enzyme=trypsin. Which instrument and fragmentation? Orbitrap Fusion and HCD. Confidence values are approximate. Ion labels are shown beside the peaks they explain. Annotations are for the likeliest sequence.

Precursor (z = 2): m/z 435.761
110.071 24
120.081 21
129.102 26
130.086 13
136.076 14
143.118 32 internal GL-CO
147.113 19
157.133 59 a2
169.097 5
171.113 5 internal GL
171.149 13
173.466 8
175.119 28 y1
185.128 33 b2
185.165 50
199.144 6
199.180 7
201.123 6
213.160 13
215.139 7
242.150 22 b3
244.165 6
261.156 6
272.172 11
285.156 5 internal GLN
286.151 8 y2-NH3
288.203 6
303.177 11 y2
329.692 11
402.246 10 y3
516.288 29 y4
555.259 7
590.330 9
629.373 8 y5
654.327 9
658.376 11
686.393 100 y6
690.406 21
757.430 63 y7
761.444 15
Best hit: IAGLNVQR
Probability correct: 99%
Modified residues: none
Intensity explained: 55%
Backbone bonds with an ion: 7 of 7
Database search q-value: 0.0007
Order not fixed by the main ion series: none